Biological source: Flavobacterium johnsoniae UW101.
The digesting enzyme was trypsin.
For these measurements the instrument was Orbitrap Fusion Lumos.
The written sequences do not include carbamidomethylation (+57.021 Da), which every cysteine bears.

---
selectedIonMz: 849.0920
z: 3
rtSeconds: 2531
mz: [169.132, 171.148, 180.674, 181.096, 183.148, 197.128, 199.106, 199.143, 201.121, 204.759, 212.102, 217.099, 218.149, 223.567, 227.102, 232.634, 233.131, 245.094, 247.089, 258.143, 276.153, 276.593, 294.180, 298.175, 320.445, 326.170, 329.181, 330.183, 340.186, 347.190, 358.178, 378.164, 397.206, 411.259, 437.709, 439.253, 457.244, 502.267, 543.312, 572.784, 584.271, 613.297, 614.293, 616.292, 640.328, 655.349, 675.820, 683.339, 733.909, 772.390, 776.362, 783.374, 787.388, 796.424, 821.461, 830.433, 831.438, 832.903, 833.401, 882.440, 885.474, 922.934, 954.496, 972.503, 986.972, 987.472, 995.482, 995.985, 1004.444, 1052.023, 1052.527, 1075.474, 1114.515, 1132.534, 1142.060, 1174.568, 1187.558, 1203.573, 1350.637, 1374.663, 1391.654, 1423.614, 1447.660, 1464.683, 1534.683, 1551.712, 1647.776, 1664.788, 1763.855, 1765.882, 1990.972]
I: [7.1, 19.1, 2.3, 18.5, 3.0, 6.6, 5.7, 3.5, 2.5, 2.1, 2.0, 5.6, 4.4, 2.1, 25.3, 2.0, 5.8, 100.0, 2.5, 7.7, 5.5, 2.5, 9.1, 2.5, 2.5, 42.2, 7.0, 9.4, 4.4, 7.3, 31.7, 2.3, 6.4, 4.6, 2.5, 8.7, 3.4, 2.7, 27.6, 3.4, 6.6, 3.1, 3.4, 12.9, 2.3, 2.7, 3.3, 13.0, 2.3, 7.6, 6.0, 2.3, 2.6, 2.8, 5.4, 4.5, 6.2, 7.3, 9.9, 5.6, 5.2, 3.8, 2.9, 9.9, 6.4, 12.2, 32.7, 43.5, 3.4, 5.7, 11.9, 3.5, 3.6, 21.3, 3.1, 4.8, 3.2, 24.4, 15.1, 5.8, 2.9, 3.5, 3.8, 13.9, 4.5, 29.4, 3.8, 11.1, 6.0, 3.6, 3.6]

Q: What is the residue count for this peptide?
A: It contains 22 residues.

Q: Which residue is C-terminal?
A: Lysine, i.e. K.

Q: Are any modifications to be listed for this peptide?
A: Yes, the peptide is modified: oxidation on M4.

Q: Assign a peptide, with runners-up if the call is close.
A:
1. VVPM[+15.9949]LPEVLSNFACSLRPNEEK - 99%

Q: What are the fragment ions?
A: 995.985 y17++ iso1; 326.170 PEV internal; 995.482 y17++; 358.178 PM[+15.9949]L internal; 1551.712 y13; 1203.573 y10; 1132.534 y9; 171.148 a2; 1350.637 y11; 1464.683 y12; 683.339 PM[+15.9949]LPEV internal; 616.292 y5; 987.472 y17-NH3++ iso1; 1052.527 y18++ iso1; 1664.788 y14; 972.503 y8; 833.401 y14++ iso1; 439.253 LPEV internal; 258.143 y2-H2O; 772.390 y6; 832.903 y14++; 584.271 PM[+15.9949]LPE internal; 986.972 y17-NH3++; 1763.855 y15; 776.362 y13++; 1052.023 y18++; 882.440 y15++; 276.153 y2; 885.474 y7; 1534.683 y13-NH3; 340.186 LPE internal; 1647.776 y14-NH3; 1447.660 y12-NH3; 1114.515 y9-H2O; 199.143 b2; 457.244 VPM[+15.9949]L internal; 675.820 y11++; 954.496 y8-H2O; 640.328 PEVLSN internal